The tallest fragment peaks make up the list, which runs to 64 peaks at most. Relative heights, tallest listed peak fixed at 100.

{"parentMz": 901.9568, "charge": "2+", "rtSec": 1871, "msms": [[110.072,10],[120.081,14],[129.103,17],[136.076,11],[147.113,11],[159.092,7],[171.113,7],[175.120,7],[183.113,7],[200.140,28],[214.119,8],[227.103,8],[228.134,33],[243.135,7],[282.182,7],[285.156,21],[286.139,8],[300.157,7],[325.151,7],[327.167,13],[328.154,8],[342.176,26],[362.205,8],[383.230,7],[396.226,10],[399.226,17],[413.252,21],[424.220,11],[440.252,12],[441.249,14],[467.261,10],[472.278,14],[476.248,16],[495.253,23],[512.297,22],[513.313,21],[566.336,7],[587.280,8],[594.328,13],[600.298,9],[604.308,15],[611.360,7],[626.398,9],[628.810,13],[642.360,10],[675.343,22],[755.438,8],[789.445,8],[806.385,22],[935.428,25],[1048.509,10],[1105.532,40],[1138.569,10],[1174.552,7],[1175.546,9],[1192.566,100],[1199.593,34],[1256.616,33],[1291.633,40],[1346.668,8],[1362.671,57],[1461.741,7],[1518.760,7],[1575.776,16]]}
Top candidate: NLGGVAVSGLEMAQNSQK (prob. 99%)
Intensity explained: 64% | Taxon: Saccharomyces cerevisiae | Termini: one end was not made by the enzyme | Residues whose order the peaks leave open: N1-L2, S16-Q17
Fragment annotation: 1192.566 -> y11+, 1362.671 -> y13+, 1291.633 -> y12+, 1105.532 -> y10+, 228.134 -> b2+, 200.140 -> a2+, 342.176 -> b4+, 935.428 -> y8+, 495.253 -> b6-NH3+, 806.385 -> y7+, 675.343 -> y6+, 285.156 -> b3+, 413.252 -> a5+, 129.103 -> y1-H2O+, 476.248 -> y4+, 1575.776 -> y16+, 604.308 -> y5+, 441.249 -> b5+, 594.328 -> b7-NH3+, 147.113 -> y1+, 424.220 -> b5-NH3+, 1048.509 -> y9+, 1175.546 -> y11-NH3+, 362.205 -> y3+, 587.280 -> y5-NH3+, 214.119 -> GGV internal, 1461.741 -> y14+, 300.157 -> GLE internal, 243.135 -> LE internal, 171.113 -> LG internal, 325.151 -> b4-NH3+, 1518.760 -> y15+, 1174.552 -> y11-H2O+

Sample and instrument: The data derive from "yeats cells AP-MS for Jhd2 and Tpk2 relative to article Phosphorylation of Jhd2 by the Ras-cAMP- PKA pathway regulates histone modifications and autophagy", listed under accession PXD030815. Origin (species): Saccharomyces cerevisiae. Cleavage enzyme: trypsin. Instrument: Q Exactive HF; fragmentation: HCD.